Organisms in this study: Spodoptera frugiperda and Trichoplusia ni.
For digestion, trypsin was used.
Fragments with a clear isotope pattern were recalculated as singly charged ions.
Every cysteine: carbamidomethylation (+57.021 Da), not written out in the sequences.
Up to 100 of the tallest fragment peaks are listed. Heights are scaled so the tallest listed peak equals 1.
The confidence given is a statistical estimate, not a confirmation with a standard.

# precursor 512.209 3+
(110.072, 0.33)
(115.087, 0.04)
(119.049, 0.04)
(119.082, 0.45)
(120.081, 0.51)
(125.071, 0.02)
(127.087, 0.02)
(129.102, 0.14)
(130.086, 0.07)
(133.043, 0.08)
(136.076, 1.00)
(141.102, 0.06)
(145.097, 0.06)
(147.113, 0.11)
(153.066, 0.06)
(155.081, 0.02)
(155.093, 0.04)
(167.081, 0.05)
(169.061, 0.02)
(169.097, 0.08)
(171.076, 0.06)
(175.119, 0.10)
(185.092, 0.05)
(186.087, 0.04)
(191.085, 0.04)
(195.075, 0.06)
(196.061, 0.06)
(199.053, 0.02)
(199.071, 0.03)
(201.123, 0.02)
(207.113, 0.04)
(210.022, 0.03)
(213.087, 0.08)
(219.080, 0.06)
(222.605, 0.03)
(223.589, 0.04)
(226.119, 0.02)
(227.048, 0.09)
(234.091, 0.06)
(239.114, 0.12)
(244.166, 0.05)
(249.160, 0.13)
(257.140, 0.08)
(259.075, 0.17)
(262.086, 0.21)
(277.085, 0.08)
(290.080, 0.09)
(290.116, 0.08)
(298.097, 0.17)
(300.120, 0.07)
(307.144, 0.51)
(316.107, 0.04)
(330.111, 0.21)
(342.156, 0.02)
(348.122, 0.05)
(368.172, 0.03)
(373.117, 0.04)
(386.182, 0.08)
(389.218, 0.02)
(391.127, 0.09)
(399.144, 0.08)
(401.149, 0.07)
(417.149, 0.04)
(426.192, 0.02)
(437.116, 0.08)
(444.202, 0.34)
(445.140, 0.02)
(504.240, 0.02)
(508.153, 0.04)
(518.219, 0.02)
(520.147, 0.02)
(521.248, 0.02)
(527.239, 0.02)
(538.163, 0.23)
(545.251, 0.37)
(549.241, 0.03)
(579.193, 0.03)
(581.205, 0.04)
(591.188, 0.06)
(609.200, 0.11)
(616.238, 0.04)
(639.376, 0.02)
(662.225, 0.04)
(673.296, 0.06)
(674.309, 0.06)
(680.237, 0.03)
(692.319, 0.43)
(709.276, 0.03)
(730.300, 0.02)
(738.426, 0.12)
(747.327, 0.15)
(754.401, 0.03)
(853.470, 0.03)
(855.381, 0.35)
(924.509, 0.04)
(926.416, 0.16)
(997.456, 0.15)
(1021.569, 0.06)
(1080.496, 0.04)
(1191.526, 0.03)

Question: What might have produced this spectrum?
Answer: TCEM[Oxidation]AAYFTHCK [near certain, 99%]

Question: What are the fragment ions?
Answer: 136.076 [Y immonium], 307.144 [y2], 120.081 [F immonium], 692.319 [y5], 545.251 [y4], 855.381 [y6], 444.202 [y3], 110.072 [H immonium], 538.163 [b4], 330.111 [int(EM[Oxidation]A-H2O)], 262.086 [b2], 259.075 [int(EM[Oxidation]-H2O)], 298.097 [int(HC)], 926.416 [y7], 997.456 [y8], 129.102 [y1-H2O], 239.114 [int(TH)], 609.200 [b5], 147.113 [y1], 391.127 [b3], 290.080 [int(CE)], 277.085 [int(EM[Oxidation])], 399.144 [int(THC)], 133.043 [C(cam) immonium], 290.116 [y2-NH3], 437.116 [int(CEM[Oxidation])], 386.182 [int(FTH)], 130.086 [y1-NH3], 219.080 [int(M[Oxidation]A)], 591.188 [b5-H2O], 674.309 [y5-H2O], 234.091 [a2], 348.122 [int(EM[Oxidation]A)], 373.117 [b3-H2O], 191.085 [int(M[Oxidation]A-CO)], 508.153 [int(CEM[Oxidation]A)], 616.238 [b6-CH4SO], 1080.496 [y9-CH4SO], 662.225 [b6-H2O], 581.205 [a5], 368.172 [int(FTH-H2O)], 680.237 [b6], 222.605 [y3^2+], 426.192 [y3-H2O], 527.239 [y4-H2O]

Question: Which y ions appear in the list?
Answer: y1, y2, y3, y4, y5, y6, y7 and y8.

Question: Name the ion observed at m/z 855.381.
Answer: m/z 855.381 is y6: the last 6 residues (YFTHCK), charge 1+.

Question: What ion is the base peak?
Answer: Peak at m/z 136.076, assigned Y immonium: the immonium ion of tyrosine.